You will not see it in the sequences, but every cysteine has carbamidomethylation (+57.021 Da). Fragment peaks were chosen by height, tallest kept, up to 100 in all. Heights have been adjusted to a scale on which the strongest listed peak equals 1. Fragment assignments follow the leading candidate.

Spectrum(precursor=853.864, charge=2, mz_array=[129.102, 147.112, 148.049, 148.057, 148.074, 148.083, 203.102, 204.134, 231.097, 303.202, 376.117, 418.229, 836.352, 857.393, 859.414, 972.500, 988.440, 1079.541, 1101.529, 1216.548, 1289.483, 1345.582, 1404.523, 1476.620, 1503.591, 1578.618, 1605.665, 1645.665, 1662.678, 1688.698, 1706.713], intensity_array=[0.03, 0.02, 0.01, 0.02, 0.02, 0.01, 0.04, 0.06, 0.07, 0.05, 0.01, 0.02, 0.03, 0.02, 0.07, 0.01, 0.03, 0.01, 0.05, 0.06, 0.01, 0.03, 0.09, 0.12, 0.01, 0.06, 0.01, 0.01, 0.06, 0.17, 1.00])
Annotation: nothing assigned
Peptide call: unidentified

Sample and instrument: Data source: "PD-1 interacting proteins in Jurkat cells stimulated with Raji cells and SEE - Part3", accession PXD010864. The sample was obtained from Homo sapiens. Sample details: strain: Jurkat T cells with Raji B cells; material: cell lysate; extract: Strep-Tactin affinity purification of PD-1 complexes. Cleavage enzyme: trypsin. Measurements were performed with Orbitrap Fusion Lumos as the instrument. Processing: isotope clusters collapsed and converted to charge 1; other peaks left as measured.